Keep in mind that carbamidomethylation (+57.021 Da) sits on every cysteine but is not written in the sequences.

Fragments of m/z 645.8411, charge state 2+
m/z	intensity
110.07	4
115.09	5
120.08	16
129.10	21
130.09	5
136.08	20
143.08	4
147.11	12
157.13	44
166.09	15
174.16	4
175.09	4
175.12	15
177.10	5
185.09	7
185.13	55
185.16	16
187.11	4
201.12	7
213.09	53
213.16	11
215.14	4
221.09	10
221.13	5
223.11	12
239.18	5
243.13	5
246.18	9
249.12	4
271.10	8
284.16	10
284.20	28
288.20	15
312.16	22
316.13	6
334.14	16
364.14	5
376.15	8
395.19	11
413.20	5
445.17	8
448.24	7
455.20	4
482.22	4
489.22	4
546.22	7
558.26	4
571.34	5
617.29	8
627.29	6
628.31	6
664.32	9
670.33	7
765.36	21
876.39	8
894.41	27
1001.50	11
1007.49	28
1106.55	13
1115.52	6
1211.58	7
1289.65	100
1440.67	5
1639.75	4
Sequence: AIVLETSESDVK, confident, 99%
PTMs: none
Calculated monoisotopic mass: 1289.6715 Da
Intensity explained: 35%
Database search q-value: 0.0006
Species: Mus musculus
Residues whose order the peaks leave open: A1-I2, S7-E8, S9-D10
Explained peaks: {"129.10": "y1-H2O+", "130.09": "y1-NH3+", "147.11": "y1+", "157.13": "a2+", "185.13": "b2+", "246.18": "y2+", "284.20": "b3+", "448.24": "y4+", "664.32": "y6+", "765.36": "y7+", "876.39": "y8-H2O+", "894.41": "y8+", "1007.49": "y9+", "1106.55": "y10+"}

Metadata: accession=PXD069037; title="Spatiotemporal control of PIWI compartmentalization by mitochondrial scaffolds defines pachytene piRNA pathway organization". In terms of species, the sample is from Mus musculus. Experimental condition: material: testis; genotype: wild type; time: adult; extract: immunoprecipitate. The sample was digested using trypsin. Data acquired on Q Exactive. Fragment peaks have been charge-reduced to 1+ wherever their charge could be determined.